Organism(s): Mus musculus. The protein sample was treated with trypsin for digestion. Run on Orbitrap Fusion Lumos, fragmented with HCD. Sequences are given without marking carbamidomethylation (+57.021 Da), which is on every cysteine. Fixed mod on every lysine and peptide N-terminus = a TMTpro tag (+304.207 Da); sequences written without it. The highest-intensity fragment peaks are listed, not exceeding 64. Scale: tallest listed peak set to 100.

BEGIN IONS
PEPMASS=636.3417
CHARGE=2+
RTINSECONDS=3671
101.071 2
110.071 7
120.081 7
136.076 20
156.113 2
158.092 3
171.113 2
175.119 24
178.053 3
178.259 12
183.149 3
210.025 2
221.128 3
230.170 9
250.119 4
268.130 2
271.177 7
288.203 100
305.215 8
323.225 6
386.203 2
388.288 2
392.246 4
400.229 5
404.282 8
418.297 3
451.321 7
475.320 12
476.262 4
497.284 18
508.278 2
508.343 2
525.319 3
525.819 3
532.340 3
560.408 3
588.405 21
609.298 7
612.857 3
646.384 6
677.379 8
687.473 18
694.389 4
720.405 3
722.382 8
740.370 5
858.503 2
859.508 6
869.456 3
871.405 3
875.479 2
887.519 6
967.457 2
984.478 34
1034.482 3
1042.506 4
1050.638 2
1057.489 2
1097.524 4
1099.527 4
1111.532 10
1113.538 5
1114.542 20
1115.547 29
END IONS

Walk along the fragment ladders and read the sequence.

The precursor's neutral mass is 1270.669 Da, given m/z 636.3417 and charge 2+.

y series, read from the C-terminus, starting from water plus a proton (19.018):
y1 175.119: +156.101 = R
y2 288.203: +113.084 = L/I
y ion 720.405: +432.202 = a gap that this step does not resolve
Whole peptide (MH+) minus the last y ion: 551.27 = a gap (could be C(+57.02) + S, after taking off the terminal +304.21, in either order)

b-ion series, N-terminus onward, starting at 1.007 (a proton):
b1 392.246: +391.239 = S with the terminal +304.21
b3 609.298: +217.052 = a gap (could be C(+57.02) + G, in either order)
b4 722.382: +113.084 = L/I
b5 869.456: +147.074 = F
b6 984.478: +115.022 = D
Beyond the last b ion, up to the whole peptide (MH+, less water): 269.19 = a gap (could be L/I + R, in either order)

Across the two ladders, b 392.246 to the complement of y 720.405: 160.03 = C(+57.02)
Across the two ladders, b 609.298 to the complement of y 720.405: 57.02 = G

So the match is SCGLFDLR, and its mass works out to 1270.666 Da. The mass differences alone cannot distinguish L from I.

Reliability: 0.99
Labelled peaks: 288.203 is y2, 984.478 is b6, 175.119 is y1, 722.382 is b4, 305.215 is tag ion, 609.298 is b3, 271.177 is y2-NH3, 120.081 is F immonium, 694.389 is a4, 392.246 is b1, 158.092 is y1-NH3, 869.456 is b5, 720.405 is y6, 386.203 is y3-NH3